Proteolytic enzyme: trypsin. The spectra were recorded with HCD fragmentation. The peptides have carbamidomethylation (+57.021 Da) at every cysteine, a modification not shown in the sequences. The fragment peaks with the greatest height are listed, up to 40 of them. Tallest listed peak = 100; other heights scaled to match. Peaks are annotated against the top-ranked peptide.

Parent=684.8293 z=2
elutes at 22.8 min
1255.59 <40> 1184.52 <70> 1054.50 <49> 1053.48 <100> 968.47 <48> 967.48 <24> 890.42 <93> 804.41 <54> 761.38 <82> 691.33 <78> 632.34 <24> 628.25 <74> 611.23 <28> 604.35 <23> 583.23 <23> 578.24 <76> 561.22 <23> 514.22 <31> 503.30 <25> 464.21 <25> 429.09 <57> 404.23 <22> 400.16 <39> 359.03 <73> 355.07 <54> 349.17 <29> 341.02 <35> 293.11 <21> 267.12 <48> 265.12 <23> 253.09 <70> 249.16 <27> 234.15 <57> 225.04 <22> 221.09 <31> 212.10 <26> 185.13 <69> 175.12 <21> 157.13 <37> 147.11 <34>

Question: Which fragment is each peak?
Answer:
y1: 175.12
y3: 404.23
y4: 503.30
y5: 632.34
y6: 761.38
y7: 890.42
y8: 1053.48
y9: 1184.52
y10: 1255.59
b2: 185.13
a2: 157.13

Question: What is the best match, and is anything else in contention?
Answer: IAMYEEEVQTR
Probability: 0.99
Not ruled out: n/a

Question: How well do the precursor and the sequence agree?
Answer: Against the calculated m/z of 684.8268, the error is +3.6 ppm.

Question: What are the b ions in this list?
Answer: b2.

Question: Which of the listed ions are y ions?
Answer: y1, y3, y4, y5, y6, y7, y8, y9 and y10.

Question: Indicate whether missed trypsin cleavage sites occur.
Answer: The peptide contains none.